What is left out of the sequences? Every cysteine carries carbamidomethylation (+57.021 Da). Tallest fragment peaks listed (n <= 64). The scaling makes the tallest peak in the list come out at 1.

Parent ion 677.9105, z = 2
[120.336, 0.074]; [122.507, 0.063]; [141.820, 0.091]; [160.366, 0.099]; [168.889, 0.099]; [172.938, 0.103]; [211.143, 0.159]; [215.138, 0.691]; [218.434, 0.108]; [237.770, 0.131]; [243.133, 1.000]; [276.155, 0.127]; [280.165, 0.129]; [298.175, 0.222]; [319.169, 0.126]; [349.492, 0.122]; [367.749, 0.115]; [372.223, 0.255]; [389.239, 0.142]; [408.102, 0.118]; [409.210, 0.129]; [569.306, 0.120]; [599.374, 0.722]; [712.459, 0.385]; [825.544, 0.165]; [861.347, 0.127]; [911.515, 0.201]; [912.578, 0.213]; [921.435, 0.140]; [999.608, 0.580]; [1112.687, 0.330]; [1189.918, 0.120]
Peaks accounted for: 211.143 int. LP; 215.138 a2+; 243.133 b2+; 276.155 y2+; 389.239 y3+; 599.374 y5+; 712.459 y6+; 825.544 y7+; 912.578 y8+; 999.608 y9+; 1112.687 y10+
Best match: IEISSILPIIEK
Confidence in the match: 99%
Modified residues: none
Explained intensity: 63%
Backbone bonds with an ion: 8 of 11
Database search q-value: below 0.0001
Source protein: DUF6377 domain-containing protein (Fjoh_4332, A5FBS1)
Protein's organism: Flavobacterium johnsoniae
Residues whose order the peaks leave open: I1-E2, P8-I9, E11-K12

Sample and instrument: The material is from Flavobacterium johnsoniae UW101. Sample conditions: strain: UW101; extract: SDS-PAGE gel bands, trypsin digest. Proteins were cut into peptides with trypsin. Instrument = Orbitrap Fusion Lumos.